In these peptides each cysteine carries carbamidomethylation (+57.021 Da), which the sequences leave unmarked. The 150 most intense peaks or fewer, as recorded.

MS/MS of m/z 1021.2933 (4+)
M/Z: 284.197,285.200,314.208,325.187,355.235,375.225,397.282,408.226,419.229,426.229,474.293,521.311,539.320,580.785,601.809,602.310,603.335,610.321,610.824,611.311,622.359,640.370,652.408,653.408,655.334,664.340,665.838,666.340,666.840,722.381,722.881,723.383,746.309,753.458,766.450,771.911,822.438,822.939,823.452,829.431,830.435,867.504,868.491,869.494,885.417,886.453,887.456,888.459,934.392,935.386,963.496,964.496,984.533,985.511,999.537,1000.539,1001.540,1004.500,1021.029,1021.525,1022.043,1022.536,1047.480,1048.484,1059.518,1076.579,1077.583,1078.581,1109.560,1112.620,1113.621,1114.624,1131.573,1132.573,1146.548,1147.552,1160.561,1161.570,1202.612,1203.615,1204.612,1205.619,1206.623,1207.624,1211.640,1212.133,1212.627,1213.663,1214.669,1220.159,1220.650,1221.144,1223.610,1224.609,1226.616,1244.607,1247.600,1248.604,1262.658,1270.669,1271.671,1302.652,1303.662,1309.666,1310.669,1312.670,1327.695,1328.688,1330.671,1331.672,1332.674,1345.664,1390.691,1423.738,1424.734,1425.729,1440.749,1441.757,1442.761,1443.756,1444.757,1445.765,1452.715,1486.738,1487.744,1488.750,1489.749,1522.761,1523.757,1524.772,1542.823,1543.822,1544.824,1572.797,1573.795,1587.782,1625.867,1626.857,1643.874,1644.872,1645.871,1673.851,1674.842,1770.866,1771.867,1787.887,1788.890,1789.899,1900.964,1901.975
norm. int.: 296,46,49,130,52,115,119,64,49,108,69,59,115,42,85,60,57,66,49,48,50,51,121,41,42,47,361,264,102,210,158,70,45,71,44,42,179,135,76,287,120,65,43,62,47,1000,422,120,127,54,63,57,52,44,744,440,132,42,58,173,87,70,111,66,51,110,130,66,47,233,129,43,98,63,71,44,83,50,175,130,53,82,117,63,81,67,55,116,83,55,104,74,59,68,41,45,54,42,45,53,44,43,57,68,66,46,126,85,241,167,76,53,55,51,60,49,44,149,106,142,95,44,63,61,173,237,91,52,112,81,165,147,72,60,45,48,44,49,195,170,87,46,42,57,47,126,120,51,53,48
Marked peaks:
* 375.225 = y3 +VEK
* 474.293 = y4 +V
* 603.335 = y5 +E
* 829.431 = y7 +PE
* 886.453 = y8 +G
* 999.537 = y9 +L
* 1112.620 = y10 +I
* 1213.663 = y11 +T
* 1441.757 = y13 +NN
* 1572.797 = y14 +M
* 1673.851 = y15 +T
* 1787.887 = y16 +N
* 1900.964 = y17 +I
* 1270.669 = y23^2+
* 284.197 = b3 +AVL
* 397.282 = b4 +I
* 1131.573 = b11
* 1202.612 = b12 +A
* 601.809 = b12^2+
* 1330.671 = b13 +Q
* 665.838 = b13^2+
* 1443.756 = b14 +L
* 722.381 = b14^2+
* 1542.823 = b15 +V
* 771.911 = b15^2+
* 1643.874 = b16 +T
* 822.438 = b16^2+
* 984.533 = b19^2+ +PNI
* 1423.738 = y13-H2O
* 1424.734 = y13-NH3
* 1770.866 = y16-NH3
* 1211.640 = y22-NH3^2+
* 1312.670 = b13-H2O
* 1625.867 = b16-H2O
* 1626.857 = b16-NH3
* 314.208 = internal LIS
* 325.187 = internal PNI
* 426.229 = internal TPNI
* 539.320 = internal PNITL
* 652.408 = internal PNITLI
* 285.200 = b3 isotope
* 602.310 = b12^2+ isotope
* 653.408 = internal PNITLI isotope
* 666.340 = b13^2+ isotope
* 666.840 = b13^2+ 2nd isotope
* 722.881 = b14^2+ isotope
* 723.383 = b14^2+ 2nd isotope
* 822.939 = b16^2+ isotope
* 823.452 = b16^2+ 2nd isotope
* 830.435 = y7 isotope
* 887.456 = y8 isotope
* 888.459 = y8 2nd isotope
* 1000.539 = y9 isotope
* 1001.540 = y9 2nd isotope
* 1113.621 = y10 isotope
* 1114.624 = y10 2nd isotope
* 1132.573 = b11 isotope
* 1203.615 = b12 isotope
* 1204.612 = b12 2nd isotope
* 1212.133 = y22-NH3^2+ isotope
* 1212.627 = y22-NH3^2+ 2nd isotope
* 1214.669 = y11 isotope
* 1331.672 = b13 isotope
* 1332.674 = b13 2nd isotope
* 1425.729 = y13-NH3 isotope
* 1442.761 = y13 isotope
* 1444.757 = b14 isotope
* 1445.765 = b14 2nd isotope
* 1543.822 = b15 isotope
* 1544.824 = b15 2nd isotope
* 1573.795 = y14 isotope
* 1644.872 = b16 isotope
* 1645.871 = b16 2nd isotope
* 1674.842 = y15 isotope
* 1771.867 = y16-NH3 isotope
* 1788.890 = y16 isotope
* 1789.899 = y16 2nd isotope
* 1901.975 = y17 isotope
Candidate peptides:
- AVLISTGDKDMAQLVTPNITLINTMNNTILGPEEVVEK	99%
Error: +2.8 ppm
Intensity explained: 68%
Bond coverage: 22 of 37
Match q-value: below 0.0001
Precursor neutral mass: 4081.144 Da
Residues whose order the peaks leave open: A1-L3, S5-M11, P17-I19, T20-L21, P32-E33, V36-K38

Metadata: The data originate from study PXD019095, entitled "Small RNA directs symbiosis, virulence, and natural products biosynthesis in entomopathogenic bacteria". The sample analysed here came from Photorhabdus laumondii. The protein sample was treated with trypsin for digestion. The measurements were made on Q Exactive.